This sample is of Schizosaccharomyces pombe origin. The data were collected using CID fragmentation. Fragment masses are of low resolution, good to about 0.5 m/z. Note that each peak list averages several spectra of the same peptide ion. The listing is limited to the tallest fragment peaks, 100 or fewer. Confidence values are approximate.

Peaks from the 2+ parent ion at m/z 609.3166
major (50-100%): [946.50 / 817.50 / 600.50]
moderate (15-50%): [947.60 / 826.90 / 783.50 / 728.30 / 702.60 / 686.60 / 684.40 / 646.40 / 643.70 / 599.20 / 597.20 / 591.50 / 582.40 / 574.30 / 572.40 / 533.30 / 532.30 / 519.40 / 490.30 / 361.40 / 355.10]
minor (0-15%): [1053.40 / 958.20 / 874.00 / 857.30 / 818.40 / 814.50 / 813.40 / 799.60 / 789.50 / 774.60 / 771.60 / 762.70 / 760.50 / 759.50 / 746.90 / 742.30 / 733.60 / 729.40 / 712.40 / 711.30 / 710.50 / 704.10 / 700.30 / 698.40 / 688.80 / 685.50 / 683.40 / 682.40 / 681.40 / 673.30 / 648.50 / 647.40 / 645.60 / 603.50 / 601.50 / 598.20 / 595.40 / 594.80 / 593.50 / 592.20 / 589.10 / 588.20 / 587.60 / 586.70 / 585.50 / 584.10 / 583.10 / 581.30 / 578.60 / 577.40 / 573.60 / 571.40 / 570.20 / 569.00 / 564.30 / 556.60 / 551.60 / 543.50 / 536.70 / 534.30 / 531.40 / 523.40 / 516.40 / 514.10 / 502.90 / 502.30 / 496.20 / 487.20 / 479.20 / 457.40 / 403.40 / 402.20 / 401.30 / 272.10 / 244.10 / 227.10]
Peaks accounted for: 361.40 y3, 490.30 y4, 603.50 y5, 702.60 y6, 817.50 y7, 946.50 y8, 523.40 y9++, 272.10 b3, 401.30 b4, 728.30 b7, 684.40 y6-H2O, 799.60 y7-H2O, 597.20 b6-H2O, 244.10 a3, 600.50 p-H2O++, 598.20 b6-H2O isotope, 729.40 b7 isotope, 818.40 y7 isotope, 947.60 y8 isotope
Peptide call: DGVEDVIETLK - 0.99
PTMs: none
Monoisotopic mass: 1216.6187 Da
Explained intensity: 34%
Bonds covered: 7 of 10
Protein match: NADH-ubiquinone oxidoreductase 51 kDa subunit homolog SPBC18E5.10, mitochondrial (SPBC18E5.10, O94500)
Species: Schizosaccharomyces pombe